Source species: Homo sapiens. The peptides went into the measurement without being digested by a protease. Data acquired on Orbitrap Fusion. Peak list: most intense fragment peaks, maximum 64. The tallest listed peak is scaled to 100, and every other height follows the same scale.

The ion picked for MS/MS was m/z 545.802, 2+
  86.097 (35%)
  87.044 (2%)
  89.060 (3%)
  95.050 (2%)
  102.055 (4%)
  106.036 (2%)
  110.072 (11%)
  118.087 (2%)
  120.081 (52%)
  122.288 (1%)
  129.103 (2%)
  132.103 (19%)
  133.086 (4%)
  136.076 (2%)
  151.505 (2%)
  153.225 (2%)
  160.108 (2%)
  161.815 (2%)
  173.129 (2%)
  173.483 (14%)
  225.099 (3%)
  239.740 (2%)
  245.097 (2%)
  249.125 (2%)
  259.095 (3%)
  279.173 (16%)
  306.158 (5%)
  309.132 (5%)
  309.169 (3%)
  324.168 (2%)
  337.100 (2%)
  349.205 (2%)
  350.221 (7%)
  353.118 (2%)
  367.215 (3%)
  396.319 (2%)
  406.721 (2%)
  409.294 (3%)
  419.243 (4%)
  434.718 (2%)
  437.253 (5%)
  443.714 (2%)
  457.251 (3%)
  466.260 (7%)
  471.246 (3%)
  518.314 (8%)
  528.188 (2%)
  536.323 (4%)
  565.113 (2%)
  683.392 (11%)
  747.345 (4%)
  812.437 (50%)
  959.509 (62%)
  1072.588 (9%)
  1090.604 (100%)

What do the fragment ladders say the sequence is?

A neutral mass of 1089.589 Da follows from the precursor at m/z 545.802 with charge 2+.

The b series is read from the N-terminus and starts from a proton (1.007):
b 350.221: +349.214 = a gap that this step does not resolve
b 437.253: +87.032 = S
b 536.323: +99.070 = V
b 683.392: +147.069 = F
b 812.437: +129.045 = E
b 959.509: +147.072 = F
Beyond the last b ion, up to the whole peptide (MH+, less water): 113.08 = L/I

That gives [gap 349.214]SVFEFL; these steps do not settle the rest. L = Leu or Ile.

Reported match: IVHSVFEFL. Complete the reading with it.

349.214 = IVH (calculated 349.211)
Total: 1089.586 Da calculated, 1089.589 Da from the precursor.

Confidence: 0.99
Peaks accounted for:
132.10	y(1)
279.17	y(2)
350.22	b(3)
437.25	b(4)
536.32	b(5)
683.39	b(6)
812.44	b(7)
406.72	b(7)^2
959.51	b(8)
419.24	b(4)-18
518.31	b(5)-18
471.25	b(8)-18^2
1090.60	prec
225.10	internal HS
306.16	internal VHS-18
324.17	internal VHS
86.10	imm L/I
102.06	imm E
110.07	imm H
120.08	imm F